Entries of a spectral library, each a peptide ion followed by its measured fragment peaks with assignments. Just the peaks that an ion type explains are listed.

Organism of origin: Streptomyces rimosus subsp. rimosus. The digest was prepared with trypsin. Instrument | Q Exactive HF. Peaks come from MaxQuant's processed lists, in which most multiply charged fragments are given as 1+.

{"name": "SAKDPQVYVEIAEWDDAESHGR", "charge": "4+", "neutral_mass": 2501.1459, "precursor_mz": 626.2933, "Mz": [173.092, 175.119, 185.129, 201.087, 201.124, 215.139, 226.119, 229.119, 232.141, 235.144, 243.134, 263.140, 325.188, 342.203, 363.693, 369.201, 392.182, 402.199, 456.233, 469.241, 585.275, 656.313, 726.380, 771.339, 889.441, 988.515, 1055.429, 1072.447, 1117.556, 1183.470, 1201.486, 1272.526, 1385.608, 1496.638], "y": [13, 24, 9, 15, 16, 27, 14, 25, 14, 25, 10, 20, 12, 8, 8, 13, 14, 27, 34, 8, 19, 38, 74, 45, 32, 8, 21, 100, 13, 24, 46, 86, 16, 8], "annotation": ["int. AE-28", "y1", "int. IA", "int. AE", "int. VE-28", "int. EI-28", "int. PQ", "int. VE", "y2", "int. VY-28", "int. EI", "int. VY", "int. PQV", "int. VEI", "b7^2", "y3", "int. YVE", "b4", "y4", "int. KDPQ", "y5", "y6", "b7", "y7", "b8", "b9", "y9-17", "y9", "b10", "y10-18", "y10", "y11", "y12", "y13-18"]}
Confidence: near certain